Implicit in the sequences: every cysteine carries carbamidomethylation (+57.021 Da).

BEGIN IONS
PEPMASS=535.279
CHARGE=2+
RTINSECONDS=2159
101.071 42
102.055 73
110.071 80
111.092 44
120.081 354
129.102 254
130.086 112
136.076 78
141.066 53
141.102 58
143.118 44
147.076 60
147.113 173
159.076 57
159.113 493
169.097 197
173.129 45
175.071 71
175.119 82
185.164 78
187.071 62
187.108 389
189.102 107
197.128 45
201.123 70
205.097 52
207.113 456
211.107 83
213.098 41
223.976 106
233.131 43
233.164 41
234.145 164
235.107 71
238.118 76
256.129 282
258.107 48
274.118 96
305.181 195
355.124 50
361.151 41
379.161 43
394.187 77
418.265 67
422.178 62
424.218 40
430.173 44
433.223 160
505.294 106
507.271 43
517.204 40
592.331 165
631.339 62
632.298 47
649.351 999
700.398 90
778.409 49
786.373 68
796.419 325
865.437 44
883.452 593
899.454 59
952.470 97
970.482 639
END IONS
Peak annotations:
- y1, 147.11
- y2, 234.15
- y3, 305.18
- y4, 418.27
- y5, 505.29
- y6, 592.33
- y7, 649.35
- y8, 796.42
- y9, 883.45
- y10, 970.48
- b2, 187.11
- y1-H2O, 129.10
- y1-NH3, 130.09
- y7-H2O, 631.34
- y8-H2O, 778.41
- y9-H2O, 865.44
- y9-H2O^2+, 433.22
- y10-H2O, 952.47
- b2-H2O, 169.10
- b3-H2O, 256.13
- a2, 159.11
- AS-H2O internal, 141.07
- SS-CO internal, 147.08
- AS internal, 159.08
- SL-CO internal, 173.13
- SS internal, 175.07
- SL internal, 201.12
- FG internal, 205.10
- SF-CO internal, 207.11
- SF internal, 235.11
- SSFG internal, 379.16
- imm F, 120.08
Candidate: VSSFGSSLASK
Certainty: near certain
Modifications: none; Monoisotopic mass: 1068.5451 Da; Explained intensity: 78%; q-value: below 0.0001; Measured neutral mass: 1068.543 Da; Stretches of unproven order: none

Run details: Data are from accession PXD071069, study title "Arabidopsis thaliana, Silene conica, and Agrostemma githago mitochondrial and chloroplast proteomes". Experimental condition: organism: Arabidopsis thaliana; strain: Col-0; material: purified chloroplasts from rosette leaves; time: about 9 weeks after sowing; medium: potting mix, short day (10 h light); extract: PreOmics iST lysis, S-trap tryptic digest. Proteolysis: trypsin. Spectra from Q Exactive HF, fragmentation method HCD.